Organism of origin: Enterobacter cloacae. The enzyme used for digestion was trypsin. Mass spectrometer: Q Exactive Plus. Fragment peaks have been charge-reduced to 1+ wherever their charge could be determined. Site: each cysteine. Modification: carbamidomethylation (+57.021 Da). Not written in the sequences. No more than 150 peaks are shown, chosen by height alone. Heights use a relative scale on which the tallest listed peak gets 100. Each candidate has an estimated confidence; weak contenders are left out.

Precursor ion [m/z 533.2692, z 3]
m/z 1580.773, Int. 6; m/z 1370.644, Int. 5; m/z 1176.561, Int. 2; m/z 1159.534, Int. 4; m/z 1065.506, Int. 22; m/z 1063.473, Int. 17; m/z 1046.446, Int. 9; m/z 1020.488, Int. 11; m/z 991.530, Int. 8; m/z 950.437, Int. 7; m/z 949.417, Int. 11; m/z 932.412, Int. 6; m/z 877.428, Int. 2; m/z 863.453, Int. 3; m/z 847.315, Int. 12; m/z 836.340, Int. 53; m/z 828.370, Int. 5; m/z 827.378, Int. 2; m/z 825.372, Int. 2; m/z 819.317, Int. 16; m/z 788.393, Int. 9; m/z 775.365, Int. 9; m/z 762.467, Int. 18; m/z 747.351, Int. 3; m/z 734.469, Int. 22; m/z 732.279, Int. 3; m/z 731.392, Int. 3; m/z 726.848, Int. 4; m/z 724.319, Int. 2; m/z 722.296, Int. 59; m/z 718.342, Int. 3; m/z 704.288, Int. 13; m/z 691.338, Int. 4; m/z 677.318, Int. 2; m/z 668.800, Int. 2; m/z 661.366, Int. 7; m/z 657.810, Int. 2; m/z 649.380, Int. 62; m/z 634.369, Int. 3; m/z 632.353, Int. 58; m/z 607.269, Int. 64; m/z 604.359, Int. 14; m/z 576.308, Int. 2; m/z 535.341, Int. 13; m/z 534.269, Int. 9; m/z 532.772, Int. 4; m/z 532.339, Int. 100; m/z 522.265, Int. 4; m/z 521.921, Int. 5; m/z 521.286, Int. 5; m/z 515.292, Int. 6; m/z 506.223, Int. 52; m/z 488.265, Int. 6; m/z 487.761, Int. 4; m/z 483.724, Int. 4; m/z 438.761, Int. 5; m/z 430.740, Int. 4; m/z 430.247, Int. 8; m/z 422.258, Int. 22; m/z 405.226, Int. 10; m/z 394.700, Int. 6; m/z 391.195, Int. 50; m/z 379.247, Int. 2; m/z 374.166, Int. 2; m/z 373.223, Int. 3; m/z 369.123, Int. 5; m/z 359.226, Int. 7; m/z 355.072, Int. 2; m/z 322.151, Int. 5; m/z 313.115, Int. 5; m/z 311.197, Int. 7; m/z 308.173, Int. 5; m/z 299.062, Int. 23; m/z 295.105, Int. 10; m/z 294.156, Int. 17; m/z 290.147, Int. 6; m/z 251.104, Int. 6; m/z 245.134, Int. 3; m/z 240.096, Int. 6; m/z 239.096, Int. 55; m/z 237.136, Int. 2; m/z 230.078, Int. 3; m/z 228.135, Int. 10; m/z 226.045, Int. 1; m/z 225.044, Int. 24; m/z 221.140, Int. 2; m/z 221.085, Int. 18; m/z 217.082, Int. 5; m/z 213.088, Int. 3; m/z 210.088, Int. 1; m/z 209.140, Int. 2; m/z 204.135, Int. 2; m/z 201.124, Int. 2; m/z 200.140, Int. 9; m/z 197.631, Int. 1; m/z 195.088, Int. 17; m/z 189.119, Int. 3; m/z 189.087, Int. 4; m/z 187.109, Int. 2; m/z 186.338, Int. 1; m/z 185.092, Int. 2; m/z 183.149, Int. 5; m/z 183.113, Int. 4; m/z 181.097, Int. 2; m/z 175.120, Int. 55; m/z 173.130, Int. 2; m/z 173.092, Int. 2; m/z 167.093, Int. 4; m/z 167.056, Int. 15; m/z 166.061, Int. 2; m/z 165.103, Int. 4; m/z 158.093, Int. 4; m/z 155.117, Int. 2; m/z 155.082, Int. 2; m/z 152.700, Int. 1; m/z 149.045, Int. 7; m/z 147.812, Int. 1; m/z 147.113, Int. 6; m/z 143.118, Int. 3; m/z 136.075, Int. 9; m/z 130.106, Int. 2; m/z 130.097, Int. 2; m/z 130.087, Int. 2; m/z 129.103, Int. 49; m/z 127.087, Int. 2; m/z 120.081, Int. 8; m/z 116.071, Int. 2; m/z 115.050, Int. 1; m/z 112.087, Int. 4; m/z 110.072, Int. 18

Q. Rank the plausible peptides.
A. KVGHLNLNDTDTDR
Assignment confidence: almost certain
Other contenders: none found

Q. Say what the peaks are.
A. 175.12 [y1] | 290.15 [y2] | 391.20 [y3] | 506.22 [y4] | 607.27 [y5] | 722.30 [y6] | 836.34 [y7] | 949.42 [y8] | 1063.47 [y9] | 1176.56 [y10] | 1370.64 [y12] | 422.26 [b4] | 535.34 [b5] | 649.38 [b6] | 762.47 [b7] | 438.76 [b8²⁺] | 991.53 [b9] | 158.09 [y1-NH3] | 374.17 [y3-NH3] | 704.29 [y6-H2O] | 819.32 [y7-NH3] | 932.41 [y8-NH3] | 1046.45 [y9-NH3] | 1159.53 [y10-NH3] | 677.32 [y12-NH3²⁺] | 726.85 [y13-NH3²⁺] | 405.23 [b4-NH3] | 632.35 [b6-NH3] | 373.22 [b7-NH3²⁺] | 430.25 [b8-NH3²⁺] | 487.76 [b9-NH3²⁺] | 734.47 [a7] | 167.09 [internal-GH-CO] | 189.09 [internal-DT-CO] | 195.09 [internal-GH] | 200.14 [internal-LN-CO] | 217.08 [internal-DT] | 228.14 [internal-LN] | 230.08 [internal-ND] | 294.16 [internal-VGH] | 308.17 [internal-GHL] | 110.07 [H immonium] | 112.09 [R-NH3 immonium]

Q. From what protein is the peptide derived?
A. N5-carboxyaminoimidazole ribonucleotide synthase (purK, A0ABD0BRW2), residues 314 to 327.

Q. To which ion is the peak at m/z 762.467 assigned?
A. The annotation at m/z 762.467 is b7, which stands for the first 7 residues (KVGHLNL), charge 1+.

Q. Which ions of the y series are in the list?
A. y1, y2, y3, y4, y5, y6, y7, y8, y9, y10 and y12.

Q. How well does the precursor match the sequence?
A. Referenced to the computed m/z of 533.2691, the error is +0.1 ppm.